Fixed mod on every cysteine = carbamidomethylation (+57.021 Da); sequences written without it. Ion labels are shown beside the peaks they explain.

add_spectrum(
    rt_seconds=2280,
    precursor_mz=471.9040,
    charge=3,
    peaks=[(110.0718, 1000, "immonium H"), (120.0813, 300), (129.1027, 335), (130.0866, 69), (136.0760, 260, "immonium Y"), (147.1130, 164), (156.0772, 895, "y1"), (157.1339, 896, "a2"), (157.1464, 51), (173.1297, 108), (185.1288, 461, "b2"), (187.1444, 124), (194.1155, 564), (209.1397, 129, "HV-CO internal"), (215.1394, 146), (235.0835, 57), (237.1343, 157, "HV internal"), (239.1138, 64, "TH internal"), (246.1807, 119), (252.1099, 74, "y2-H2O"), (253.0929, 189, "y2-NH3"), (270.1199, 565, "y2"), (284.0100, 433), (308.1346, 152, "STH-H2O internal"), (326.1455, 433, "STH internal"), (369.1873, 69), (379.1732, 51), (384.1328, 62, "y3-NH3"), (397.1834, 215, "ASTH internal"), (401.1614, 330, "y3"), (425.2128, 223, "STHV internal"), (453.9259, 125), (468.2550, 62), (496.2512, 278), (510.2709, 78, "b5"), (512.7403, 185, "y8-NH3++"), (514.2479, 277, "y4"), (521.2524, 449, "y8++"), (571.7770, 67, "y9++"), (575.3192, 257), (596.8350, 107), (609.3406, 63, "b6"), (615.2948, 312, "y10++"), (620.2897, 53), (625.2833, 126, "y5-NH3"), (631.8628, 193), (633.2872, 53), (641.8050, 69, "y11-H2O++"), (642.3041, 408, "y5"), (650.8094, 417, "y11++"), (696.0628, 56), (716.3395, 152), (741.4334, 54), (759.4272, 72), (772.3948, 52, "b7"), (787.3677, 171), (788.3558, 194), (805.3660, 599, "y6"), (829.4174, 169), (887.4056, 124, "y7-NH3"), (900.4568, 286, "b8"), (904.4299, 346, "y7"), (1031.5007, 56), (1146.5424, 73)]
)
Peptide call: LASTHVYQIMNH
Conf.: 0.99
Lower-ranked matches: n/a
Calculated mass: 1412.6871 Da
Precursor error: +2.2 ppm
Matched intensity: 68%
Bonds covered: 11 of 11
Source protein: Tyrosine-protein kinase ITK/TSK (ITK, Q08881)
Location: 582-593
Species: Homo sapiens
Observed mass: 1412.690 Da
Residues whose order the peaks leave open: none

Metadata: Sample from Homo sapiens. The fragments were produced by HCD.